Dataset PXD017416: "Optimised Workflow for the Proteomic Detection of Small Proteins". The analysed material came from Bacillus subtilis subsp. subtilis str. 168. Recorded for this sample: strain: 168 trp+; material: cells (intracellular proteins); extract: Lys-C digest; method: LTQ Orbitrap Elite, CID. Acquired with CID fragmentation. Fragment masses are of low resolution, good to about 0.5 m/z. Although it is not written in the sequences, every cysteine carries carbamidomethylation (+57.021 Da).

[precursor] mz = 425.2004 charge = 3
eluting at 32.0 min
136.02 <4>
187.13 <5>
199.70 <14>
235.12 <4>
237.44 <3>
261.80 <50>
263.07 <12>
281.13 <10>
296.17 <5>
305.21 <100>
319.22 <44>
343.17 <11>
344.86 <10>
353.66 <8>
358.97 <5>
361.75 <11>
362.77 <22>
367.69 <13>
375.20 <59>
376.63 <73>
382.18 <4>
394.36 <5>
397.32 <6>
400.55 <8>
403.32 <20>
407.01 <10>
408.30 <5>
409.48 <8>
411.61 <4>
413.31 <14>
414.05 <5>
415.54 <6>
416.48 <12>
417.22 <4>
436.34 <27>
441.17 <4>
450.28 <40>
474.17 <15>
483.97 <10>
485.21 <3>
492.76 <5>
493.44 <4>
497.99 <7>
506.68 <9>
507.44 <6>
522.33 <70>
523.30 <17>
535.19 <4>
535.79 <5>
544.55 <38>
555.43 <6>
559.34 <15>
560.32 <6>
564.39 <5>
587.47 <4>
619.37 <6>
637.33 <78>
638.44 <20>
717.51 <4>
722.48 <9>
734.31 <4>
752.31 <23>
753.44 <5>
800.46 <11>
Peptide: GERMYDFLDK (very high)
Molecular formula: C56H84N14O18S; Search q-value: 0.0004; Taxon: Bacillus subtilis
Ion assignments: 136.02: imm. Y, 187.13: b2, 261.80: y4++, 319.22: y5++ or b5++, 343.17: b3, 367.69: b6-H2O++, 375.20: y3, 376.63: b6++, 450.28: b7++, 474.17: b4, 506.68: b8++, 522.33: y4, 523.30: y4 iso1, 544.55: y8++, 564.39: b9++, 637.33: y5 or b5, 734.31: b6-H2O, 752.31: b6, 753.44: b6 iso1, 800.46: y6